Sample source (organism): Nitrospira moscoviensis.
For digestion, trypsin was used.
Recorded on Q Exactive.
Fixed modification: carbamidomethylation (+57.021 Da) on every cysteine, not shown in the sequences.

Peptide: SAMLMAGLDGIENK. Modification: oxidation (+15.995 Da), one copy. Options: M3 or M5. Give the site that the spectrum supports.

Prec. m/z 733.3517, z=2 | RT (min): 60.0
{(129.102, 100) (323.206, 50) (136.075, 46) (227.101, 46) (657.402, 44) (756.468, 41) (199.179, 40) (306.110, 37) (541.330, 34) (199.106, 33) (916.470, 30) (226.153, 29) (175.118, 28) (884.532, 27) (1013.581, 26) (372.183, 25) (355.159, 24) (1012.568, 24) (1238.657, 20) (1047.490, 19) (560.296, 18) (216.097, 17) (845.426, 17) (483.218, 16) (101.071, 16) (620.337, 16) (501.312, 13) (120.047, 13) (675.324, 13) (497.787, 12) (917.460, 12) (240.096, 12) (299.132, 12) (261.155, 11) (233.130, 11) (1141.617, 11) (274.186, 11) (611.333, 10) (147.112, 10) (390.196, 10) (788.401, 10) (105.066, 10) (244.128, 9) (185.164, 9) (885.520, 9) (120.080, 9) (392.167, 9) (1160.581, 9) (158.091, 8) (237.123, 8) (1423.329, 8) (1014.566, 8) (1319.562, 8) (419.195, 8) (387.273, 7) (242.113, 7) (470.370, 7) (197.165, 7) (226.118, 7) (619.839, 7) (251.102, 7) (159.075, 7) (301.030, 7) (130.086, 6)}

The fragment evidence, b3 at 306.110, y10 at 1047.490 and y11 at 1160.581, agrees with M3 but not with M5. The site turns out to be M3: SAM(ox)LMAGLDGIENK.

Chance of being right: 0.99
Fragment assignments: 129.10 -> y1-H2O | 130.09 -> y1-NH3 | 147.11 -> y1 | 159.08 -> b2 | 242.11 -> b3-CH4SO | 244.13 -> y2-NH3 | 261.16 -> y2 | 306.11 -> b3 | 372.18 -> y3-H2O | 390.20 -> y3 | 419.20 -> b4 | 560.30 -> y5 | 675.32 -> y6 | 788.40 -> y7 | 845.43 -> y8 | 916.47 -> y9 | 1047.49 -> y10 | 1160.58 -> y11 | 1319.56 -> b13